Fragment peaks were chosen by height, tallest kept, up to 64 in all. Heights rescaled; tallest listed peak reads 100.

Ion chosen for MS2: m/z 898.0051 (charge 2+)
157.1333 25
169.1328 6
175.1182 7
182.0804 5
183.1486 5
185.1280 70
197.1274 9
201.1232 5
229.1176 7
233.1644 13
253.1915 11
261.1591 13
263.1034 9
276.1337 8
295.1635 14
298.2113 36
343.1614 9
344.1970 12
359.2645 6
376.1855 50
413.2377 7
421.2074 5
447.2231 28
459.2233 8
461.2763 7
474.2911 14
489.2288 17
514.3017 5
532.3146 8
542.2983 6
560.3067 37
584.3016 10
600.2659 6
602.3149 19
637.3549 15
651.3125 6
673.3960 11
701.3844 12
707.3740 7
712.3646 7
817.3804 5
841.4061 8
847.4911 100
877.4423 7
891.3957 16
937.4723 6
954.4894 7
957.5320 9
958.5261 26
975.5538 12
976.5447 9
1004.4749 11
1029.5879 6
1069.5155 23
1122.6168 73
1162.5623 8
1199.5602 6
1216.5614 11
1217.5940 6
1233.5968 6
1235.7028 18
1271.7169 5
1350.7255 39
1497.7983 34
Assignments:
ion	m/z
y3	359.2645
y4	474.2911
y5	637.3549
y7	847.4911
y8	975.5538
y9	1122.6168
y10	1235.7028
y11	1350.7255
y12	1497.7983
b2	185.1280
b3	298.2113
b5	560.3067
b6	673.3960
y8-18	957.5320
y8-17	958.5261
b5-18	542.2983
a2	157.1333
a5	532.3146
int. DI-28	201.1232
int. DI	229.1176
int. IF-28	233.1644
int. IF	261.1591
int. FD	263.1034
int. FQ	276.1337
int. IFD	376.1855
int. AIFD	447.2231
int. PLYDL	602.3149
int. PLYDLV	701.3844
Hits:
1. IAIFDIFQPLYDLVK (confidence 0.99)
Molecular formula: C89H135N17O22
Mass error: -0.6 ppm
Explained intensity: 70%
Backbone bonds with an ion: 10 of 14
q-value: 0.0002
Precursor neutral mass: 1793.996 Da
Order not shown by the fragments: I1-A2, P9-L10, L13-K15

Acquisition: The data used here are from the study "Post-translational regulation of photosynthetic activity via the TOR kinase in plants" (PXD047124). Organism of origin: Nicotiana benthamiana. Sample details: material: leaf; treatment: AZD-8055 (TOR inhibitor); dose: 10 µM. enzyme=trypsin. Spectra were recorded on Q Exactive using HCD fragmentation.